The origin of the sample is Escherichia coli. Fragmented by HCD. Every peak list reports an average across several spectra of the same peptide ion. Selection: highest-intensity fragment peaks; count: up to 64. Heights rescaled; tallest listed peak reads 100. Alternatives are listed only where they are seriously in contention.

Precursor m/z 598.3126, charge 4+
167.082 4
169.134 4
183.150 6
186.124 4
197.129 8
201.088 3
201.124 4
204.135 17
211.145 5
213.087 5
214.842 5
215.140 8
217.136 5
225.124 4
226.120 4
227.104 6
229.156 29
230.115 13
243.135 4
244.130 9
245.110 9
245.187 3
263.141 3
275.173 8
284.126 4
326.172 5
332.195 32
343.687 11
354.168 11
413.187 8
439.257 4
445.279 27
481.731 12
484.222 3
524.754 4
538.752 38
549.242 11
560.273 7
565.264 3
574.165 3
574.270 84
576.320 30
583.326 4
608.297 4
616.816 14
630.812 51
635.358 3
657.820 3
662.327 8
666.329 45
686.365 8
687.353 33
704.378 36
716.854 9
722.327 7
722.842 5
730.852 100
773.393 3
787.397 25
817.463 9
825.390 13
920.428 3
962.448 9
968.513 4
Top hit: RNYDIYHNALAELIQMLGAGK (prob. 0.99)
Explained intensity: 72%
Bond coverage: 16 of 20
Order not fixed by the main ion series: R1-D4, G20-K21
Peak annotations: [(186.124, "y2-H2O"), (201.088, "AE internal"), (204.135, "y2"), (215.140, "EL-CO internal"), (225.124, "EL-H2O internal"), (243.135, "EL internal"), (275.173, "y3"), (332.195, "y4"), (445.279, "y5"), (481.731, "b7++"), (538.752, "b8++"), (549.242, "b4"), (565.264, "b9-H2O++"), (574.270, "b9++"), (576.320, "y6"), (630.812, "b10++"), (657.820, "b11-NH3++"), (662.327, "b5"), (666.329, "b11++"), (687.353, "y7-NH3"), (704.378, "y7"), (730.852, "b12++"), (787.397, "b13++"), (817.463, "y8"), (825.390, "b6"), (962.448, "b7")]